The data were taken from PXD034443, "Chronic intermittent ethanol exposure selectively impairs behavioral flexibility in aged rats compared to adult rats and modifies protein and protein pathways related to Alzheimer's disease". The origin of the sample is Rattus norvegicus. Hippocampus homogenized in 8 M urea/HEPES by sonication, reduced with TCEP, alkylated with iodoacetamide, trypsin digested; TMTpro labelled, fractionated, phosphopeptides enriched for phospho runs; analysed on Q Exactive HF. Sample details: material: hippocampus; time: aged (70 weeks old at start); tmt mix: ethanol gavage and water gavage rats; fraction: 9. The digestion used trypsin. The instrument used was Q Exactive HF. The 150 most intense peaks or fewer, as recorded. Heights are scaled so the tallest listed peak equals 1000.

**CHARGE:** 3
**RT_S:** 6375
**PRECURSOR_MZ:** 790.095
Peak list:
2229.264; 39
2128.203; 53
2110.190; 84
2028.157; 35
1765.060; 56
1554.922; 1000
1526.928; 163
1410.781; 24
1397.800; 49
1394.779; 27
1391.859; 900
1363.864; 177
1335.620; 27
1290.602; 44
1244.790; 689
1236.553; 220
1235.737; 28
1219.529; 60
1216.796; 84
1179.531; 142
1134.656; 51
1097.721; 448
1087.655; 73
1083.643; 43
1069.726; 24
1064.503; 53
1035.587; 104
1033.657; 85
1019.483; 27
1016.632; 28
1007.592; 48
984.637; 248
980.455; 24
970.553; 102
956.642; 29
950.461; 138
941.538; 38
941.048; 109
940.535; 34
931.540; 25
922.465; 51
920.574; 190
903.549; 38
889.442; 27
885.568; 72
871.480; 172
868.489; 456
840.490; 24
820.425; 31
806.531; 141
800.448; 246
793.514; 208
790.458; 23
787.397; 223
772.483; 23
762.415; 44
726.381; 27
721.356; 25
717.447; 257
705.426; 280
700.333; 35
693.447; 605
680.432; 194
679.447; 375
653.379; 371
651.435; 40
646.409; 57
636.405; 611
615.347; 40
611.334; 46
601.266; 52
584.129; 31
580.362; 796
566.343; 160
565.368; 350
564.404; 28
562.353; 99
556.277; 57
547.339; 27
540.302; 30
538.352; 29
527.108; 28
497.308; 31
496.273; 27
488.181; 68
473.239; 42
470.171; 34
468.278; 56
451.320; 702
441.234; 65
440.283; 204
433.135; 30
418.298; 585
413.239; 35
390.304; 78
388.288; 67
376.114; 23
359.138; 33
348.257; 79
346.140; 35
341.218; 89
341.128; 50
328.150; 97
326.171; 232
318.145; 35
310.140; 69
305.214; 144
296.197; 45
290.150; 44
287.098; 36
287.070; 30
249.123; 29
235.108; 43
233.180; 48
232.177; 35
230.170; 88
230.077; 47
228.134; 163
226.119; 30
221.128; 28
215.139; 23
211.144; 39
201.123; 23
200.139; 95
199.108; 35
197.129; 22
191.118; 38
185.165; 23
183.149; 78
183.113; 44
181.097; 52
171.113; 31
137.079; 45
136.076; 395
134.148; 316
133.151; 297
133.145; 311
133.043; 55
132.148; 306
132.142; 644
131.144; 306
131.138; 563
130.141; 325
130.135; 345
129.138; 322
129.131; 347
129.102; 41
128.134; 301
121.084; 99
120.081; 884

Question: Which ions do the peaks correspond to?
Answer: F immonium at 120.081 | F immonium isotope at 121.084 | reporter at 128.134 | reporter at 129.131 | reporter at 129.138 | reporter at 130.135 | reporter at 130.141 | reporter at 131.138 | reporter at 131.144 | reporter at 132.142 | reporter at 132.148 | reporter at 133.145 | reporter at 133.151 | reporter at 134.148 | Y immonium at 136.076 | Y immonium isotope at 137.079 | internal NDG at 287.098 | cleaved tag at 305.214 | internal INL at 341.218 | a1 at 390.304 | b1 at 418.298 | y1 at 451.320 | y2-H2O at 562.353 | b2 at 565.368 | y2 at 580.362 | b3 at 636.405 | y3 at 693.447 | b4 at 787.397 | y4 at 806.531 | y5-NH3 at 903.549 | y5 at 920.574 | a5 at 922.465 | b5 at 950.461 | y6-NH3 at 1016.632 | y6 at 1033.657 | b6 at 1064.503 | b7 at 1179.531 | b8-NH3 at 1219.529 | b8 at 1236.553 | b9 at 1335.620

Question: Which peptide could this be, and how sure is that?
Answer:
1. [TMTpro]-LFAC[Trioxidation]YNDGVINLLEK[TMTpro] | highly likely

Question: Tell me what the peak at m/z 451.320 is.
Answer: The ion y1 gives the peak at m/z 451.320; it corresponds to the last residue (K), charge 1+.